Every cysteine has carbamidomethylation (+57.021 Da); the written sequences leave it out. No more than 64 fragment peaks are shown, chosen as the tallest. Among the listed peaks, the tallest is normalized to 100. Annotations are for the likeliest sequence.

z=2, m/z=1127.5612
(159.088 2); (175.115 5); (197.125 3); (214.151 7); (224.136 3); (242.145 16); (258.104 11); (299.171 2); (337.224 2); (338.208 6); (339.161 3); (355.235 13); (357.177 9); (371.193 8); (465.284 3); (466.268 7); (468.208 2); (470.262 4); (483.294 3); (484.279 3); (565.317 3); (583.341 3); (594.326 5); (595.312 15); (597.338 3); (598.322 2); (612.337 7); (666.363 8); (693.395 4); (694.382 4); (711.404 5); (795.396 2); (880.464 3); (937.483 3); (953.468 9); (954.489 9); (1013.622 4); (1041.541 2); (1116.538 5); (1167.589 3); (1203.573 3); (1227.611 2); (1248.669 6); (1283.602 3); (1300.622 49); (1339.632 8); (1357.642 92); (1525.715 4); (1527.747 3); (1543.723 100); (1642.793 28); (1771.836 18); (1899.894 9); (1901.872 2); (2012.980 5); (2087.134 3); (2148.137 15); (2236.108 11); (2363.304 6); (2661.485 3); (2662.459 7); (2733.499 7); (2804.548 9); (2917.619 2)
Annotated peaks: {"y4": 565.317, "y5": 666.363, "y6": 795.396, "y8": 953.468, "y9": 1116.538, "y10": 1203.573, "y11": 1300.622, "y12": 1357.642, "y13": 1543.723, "y14": 1642.793, "y15": 1771.836, "y16": 1899.894, "y17": 2012.980, "b3": 355.235, "b4": 483.294, "b5": 612.337, "b6": 711.404, "y11-NH3": 1283.602, "y12-H2O": 1339.632, "y13-H2O": 1525.715, "b3-H2O": 337.224, "b3-NH3": 338.208, "b4-H2O": 465.284, "b4-NH3": 466.268, "b5-H2O": 594.326, "b5-NH3": 595.312, "b6-H2O": 693.395, "b6-NH3": 694.382, "b7-NH3": 880.464, "b8-NH3": 937.483, "internal QEV": 357.177, "internal LQE": 371.193, "internal LQEV": 470.262, "internal LLQE": 484.279}
ID: QLLQEVWGPSYGTETNYLR
Estimated confidence: 99%
Alternatives: -
PTMs: none
Explained intensity: 74%
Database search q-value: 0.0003
Source protein: KDP operon transcriptional regulatory protein KdpE (kdpE, A0ABY3YXN5)
Location: 177-195
Organism: Streptomyces rimosus
Stretches of unproven order: Q1-L2, G12-T13, N16-R19

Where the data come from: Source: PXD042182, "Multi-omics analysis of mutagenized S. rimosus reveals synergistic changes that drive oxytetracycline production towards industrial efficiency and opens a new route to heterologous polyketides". Sampled organism(s): Streptomyces rimosus subsp. rimosus. Sample details: material: cells. The peptides result from digestion with trypsin. Spectrometer: Q Exactive HF. Peaks come from MaxQuant's processed lists, in which most multiply charged fragments are given as 1+.